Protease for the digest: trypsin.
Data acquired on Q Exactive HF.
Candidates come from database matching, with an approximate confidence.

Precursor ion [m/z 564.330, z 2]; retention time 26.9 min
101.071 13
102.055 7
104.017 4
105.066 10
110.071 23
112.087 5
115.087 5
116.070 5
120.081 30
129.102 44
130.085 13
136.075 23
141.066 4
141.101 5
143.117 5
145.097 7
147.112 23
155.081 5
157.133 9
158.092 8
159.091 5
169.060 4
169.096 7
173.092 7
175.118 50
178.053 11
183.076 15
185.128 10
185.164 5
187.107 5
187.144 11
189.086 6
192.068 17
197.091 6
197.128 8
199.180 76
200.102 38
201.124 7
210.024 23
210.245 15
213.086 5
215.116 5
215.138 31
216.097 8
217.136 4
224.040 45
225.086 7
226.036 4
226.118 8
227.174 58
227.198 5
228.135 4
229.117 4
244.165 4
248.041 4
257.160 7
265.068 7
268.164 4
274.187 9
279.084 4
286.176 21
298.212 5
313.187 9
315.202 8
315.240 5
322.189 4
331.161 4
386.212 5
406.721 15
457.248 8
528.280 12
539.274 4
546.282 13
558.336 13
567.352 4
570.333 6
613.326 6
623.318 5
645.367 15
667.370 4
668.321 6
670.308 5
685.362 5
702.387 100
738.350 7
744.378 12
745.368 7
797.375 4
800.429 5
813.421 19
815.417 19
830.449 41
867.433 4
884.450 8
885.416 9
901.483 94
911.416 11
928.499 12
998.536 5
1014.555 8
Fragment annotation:
* 175.118 = y1 +R
* 274.187 = y2 +V
* 558.336 = y5 +GNI
* 645.367 = y6 +S
* 702.387 = y7 +G
* 830.449 = y8 +Q
* 901.483 = y9 +A
* 227.174 = b2 +LL
* 298.212 = b3 +A
* 158.092 = y1-NH3
* 257.160 = y2-NH3
* 685.362 = y7-NH3
* 813.421 = y8-NH3
* 406.721 = y8-H2O^2+
* 884.450 = y9-NH3
* 199.180 = a2
* 313.187 = internal LAQ
* 101.071 = imm Q
* 112.087 = imm R-NH3
First choice: LLAQGSGNIVR
Reliability: very strong
Molecular formula: C48H86N16O15
Share of listed intensity explained: 41%
Bonds covered: 7 of 10
Measured neutral mass: 1126.645 Da
Residues the ladder does not order: G7-I9